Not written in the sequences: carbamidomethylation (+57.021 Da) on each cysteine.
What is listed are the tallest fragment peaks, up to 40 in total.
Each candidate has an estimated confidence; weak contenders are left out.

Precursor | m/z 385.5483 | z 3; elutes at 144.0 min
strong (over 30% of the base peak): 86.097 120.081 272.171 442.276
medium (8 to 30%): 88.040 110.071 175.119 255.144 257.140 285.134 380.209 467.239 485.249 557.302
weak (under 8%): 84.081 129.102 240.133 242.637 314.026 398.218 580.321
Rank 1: HFLSLDGLPR 99%
Modifications: none; Formula: C53H83N15O14; Monoisotopic mass: 1153.6244 Da; Explained intensity: 97%; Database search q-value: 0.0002; Taxon: Pseudomonas putida; Residues whose order the peaks leave open: H1-F2, G7-L8
Marked peaks:
* 175.119 = y1
* 272.171 = y2
* 442.276 = y4
* 557.302 = y5
* 285.134 = b2
* 398.218 = b3
* 485.249 = b4
* 255.144 = y2-NH3
* 380.209 = b3-H2O
* 467.239 = b4-H2O
* 580.321 = b5-H2O
* 257.140 = a2
* 86.097 = imm L/I
* 88.040 = imm D
* 110.071 = imm H
* 120.081 = imm F

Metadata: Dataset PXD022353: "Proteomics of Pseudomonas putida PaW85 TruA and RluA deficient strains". Taxon: Pseudomonas putida KT2440. The sample: strain: PaW85 (KT2440 isogenic); material: whole cells; genotype: wild type; medium: M9 glucose + casamino acids; time: mid-log phase. Enzymatic digestion was performed using trypsin. Data acquired on LTQ Orbitrap XL.